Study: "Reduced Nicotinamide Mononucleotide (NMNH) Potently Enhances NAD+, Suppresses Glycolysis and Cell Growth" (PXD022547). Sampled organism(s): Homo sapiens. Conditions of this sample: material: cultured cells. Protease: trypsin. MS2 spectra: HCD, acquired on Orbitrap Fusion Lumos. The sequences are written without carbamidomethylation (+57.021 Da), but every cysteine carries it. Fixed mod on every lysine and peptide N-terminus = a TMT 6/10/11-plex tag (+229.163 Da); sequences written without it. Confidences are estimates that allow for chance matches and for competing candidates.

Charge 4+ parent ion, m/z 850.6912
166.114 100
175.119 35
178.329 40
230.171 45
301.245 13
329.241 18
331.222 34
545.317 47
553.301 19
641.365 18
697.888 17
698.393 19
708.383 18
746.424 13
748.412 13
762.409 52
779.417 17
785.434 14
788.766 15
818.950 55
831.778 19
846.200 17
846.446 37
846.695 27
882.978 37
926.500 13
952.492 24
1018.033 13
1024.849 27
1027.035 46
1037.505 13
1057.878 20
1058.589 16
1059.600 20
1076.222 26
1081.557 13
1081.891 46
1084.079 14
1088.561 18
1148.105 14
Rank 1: VTDYAEEKEIQSSNLETAMSVIGDRR
Estimated probability: 99%
Alternatives: -
Elemental formula: C138[13C]8H241N37[15N]2O51S
Error: -1.1 ppm
Matched intensity: 72%
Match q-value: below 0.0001
Organism: Homo sapiens
Measured neutral mass: 3398.736 Da
Order not shown by the fragments: T2-D3, S13-N14, L15-E16, T17-D24
Fragment ions: 166.11 y2++ | 175.12 y1 | 230.17 tag ion | 301.25 a1 | 329.24 b1 | 331.22 y2 | 545.32 b3 | 553.30 y10++ | 697.89 b8++ | 698.39 y6-NH3 | 708.38 b4 | 762.41 b9++ | 779.42 b5 | 785.43 y7-NH3 | 818.95 b10++ | 846.20 precursor-H2O++++ | 846.45 precursor-NH3++++ | 846.70 precursor-NH3++++ 13C | 882.98 b11++ | 926.50 b12++ | 952.49 y23+++ | 1018.03 b14-H2O++ | 1027.04 b14++ | 1037.51 b7 | 1088.56 y10-NH3 | 1148.11 b16++